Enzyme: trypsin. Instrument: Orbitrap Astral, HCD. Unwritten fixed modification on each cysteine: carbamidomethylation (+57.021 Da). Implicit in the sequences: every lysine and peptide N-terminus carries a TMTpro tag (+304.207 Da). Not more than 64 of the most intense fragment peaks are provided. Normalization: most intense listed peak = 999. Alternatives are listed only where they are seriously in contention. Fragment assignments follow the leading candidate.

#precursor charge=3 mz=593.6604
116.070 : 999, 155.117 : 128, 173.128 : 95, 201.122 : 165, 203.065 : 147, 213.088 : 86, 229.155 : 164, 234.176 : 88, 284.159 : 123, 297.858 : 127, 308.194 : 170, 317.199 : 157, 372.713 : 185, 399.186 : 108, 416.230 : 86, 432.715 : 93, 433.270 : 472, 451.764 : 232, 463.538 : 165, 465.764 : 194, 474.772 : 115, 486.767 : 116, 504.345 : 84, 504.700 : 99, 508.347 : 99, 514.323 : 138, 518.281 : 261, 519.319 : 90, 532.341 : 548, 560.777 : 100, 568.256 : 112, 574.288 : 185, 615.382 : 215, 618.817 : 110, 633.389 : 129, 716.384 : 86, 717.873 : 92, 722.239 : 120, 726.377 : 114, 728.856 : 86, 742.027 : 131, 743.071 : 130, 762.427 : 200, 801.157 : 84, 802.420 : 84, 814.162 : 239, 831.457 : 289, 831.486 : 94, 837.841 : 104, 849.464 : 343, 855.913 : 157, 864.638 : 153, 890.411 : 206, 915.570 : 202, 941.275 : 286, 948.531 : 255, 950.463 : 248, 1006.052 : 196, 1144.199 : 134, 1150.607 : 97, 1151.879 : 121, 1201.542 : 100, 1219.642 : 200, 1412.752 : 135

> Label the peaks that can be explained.
116.070 [y1+ +P]; 229.155 [y2+ +L]; 433.270 [b1+ +Q]; 532.341 [b2+ +V]; 633.389 [b3+ +T]; 762.427 [b4+ +E]; 849.464 [b5+ +S]; 948.531 [b6+ +V]; 615.382 [b3-H2O+]; 504.345 [a2+]

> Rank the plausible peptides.
1. QVTESVSDSITVLP (0.99)

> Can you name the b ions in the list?
b1, b2, b3, b4, b5 and b6.

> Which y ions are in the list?
y1 and y2.

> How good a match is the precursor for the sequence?
The m/z calculates to 593.6617, so the error is -2.3 ppm.

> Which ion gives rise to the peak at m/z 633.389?
At m/z 633.389: b3+, corresponding to the first 3 residues (QVT), charge 1+.